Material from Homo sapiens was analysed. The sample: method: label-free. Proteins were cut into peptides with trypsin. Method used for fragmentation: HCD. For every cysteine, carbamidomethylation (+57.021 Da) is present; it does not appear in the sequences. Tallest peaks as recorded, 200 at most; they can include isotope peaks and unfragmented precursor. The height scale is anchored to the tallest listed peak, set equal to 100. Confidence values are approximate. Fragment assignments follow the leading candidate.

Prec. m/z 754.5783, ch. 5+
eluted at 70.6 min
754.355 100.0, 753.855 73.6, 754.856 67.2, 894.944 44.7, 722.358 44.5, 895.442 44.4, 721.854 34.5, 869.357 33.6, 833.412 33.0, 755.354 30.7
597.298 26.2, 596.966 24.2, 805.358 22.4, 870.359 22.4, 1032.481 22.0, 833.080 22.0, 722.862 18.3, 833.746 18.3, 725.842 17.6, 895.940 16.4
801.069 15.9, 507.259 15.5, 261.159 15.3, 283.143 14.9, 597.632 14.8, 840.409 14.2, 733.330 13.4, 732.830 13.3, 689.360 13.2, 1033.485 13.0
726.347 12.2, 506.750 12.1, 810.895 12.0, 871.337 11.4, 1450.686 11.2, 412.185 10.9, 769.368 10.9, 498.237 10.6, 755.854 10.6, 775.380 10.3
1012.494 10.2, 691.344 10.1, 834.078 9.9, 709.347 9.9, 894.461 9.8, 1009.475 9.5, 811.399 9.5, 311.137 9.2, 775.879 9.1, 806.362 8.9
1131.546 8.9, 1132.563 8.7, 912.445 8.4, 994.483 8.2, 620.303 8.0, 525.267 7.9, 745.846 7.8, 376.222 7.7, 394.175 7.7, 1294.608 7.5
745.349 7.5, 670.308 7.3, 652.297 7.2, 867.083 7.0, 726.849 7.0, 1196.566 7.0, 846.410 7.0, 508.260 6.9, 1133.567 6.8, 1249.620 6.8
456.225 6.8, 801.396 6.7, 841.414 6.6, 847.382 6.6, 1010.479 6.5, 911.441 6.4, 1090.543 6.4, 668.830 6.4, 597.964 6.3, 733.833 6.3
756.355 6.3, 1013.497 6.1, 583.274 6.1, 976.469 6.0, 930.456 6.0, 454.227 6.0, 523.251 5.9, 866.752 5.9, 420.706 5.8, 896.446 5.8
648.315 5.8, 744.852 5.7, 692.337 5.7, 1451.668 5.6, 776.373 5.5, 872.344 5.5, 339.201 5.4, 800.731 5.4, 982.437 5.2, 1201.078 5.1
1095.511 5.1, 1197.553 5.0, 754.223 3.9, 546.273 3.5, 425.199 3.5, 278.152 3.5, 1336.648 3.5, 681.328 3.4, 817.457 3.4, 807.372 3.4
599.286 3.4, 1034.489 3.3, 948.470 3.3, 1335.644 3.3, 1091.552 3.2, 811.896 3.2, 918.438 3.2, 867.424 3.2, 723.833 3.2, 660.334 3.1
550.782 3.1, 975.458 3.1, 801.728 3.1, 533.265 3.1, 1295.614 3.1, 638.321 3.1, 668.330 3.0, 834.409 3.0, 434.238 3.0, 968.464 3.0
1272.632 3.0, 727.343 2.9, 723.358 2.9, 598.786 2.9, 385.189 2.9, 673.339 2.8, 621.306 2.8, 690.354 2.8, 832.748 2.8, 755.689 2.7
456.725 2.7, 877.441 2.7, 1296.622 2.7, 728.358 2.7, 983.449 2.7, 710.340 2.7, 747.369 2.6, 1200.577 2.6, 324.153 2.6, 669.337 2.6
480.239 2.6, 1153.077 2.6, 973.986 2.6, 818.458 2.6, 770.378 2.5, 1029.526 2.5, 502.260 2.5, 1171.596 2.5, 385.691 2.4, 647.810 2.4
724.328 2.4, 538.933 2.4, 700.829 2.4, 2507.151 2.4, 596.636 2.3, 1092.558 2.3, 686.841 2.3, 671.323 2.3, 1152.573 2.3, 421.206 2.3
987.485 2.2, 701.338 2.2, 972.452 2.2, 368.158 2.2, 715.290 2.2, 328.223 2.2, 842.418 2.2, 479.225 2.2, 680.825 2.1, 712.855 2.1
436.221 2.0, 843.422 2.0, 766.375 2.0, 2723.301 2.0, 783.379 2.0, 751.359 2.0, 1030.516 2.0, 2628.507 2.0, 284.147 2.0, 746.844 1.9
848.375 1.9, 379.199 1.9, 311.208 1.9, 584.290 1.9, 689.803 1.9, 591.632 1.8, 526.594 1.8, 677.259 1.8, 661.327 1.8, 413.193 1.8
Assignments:
261.16,b2
278.15,y2
324.15,internal-PPE
339.20,internal-PAAV
379.20,internal-PPPS
454.23,internal-PPSTA
546.27,y10^2
583.27,internal-PPETSA
596.97,y18^3
597.30,y18^3 isotope
597.63,y18^3 2nd isotope
597.96,y18^3 3rd isotope
668.83,y13^2
669.34,y13^2 isotope
673.34,y21^3
690.35,y6
725.84,y14^2
726.35,y14^2 isotope
726.85,y14^2 2nd isotope
766.38,y15-H2O^2
775.38,y15^2
775.88,y15^2 isotope
800.73,y25^3
810.90,y16^2
811.40,y16^2 isotope
811.90,y16^2 2nd isotope
833.08,y26^3
833.41,y26^3 isotope
833.75,y26^3 2nd isotope
834.08,y26^3 3rd isotope
846.41,y17^2
866.75,y27^3
867.08,y27^3 isotope
867.42,y27^3 2nd isotope
894.94,y18^2
895.44,y18^2 isotope
895.94,y18^2 2nd isotope
896.45,y18^2 3rd isotope
912.45,b9-H2O
930.46,b9
973.99,y20^2
987.49,y9-NH3
1029.53,b10
1171.60,b12
1200.58,y25^2
1201.08,y25^2 isotope
1249.62,y12
1272.63,b13
1336.65,y13
1450.69,y14
2723.30,y29-NH3
Match: IFPPETSASVAATPPPSTASAPAAVNSSASADKPLSN(deam)MK (weak); alternatively IFPPETSASVAATPPPSTASAPAAVN(deam)SSASADKPLSNMK (weak)
Localization is not certain.
Protein: Poly [ADP-ribose] polymerase 1 (PARP1, P09874)
Residues: 356-394
Species: Homo sapiens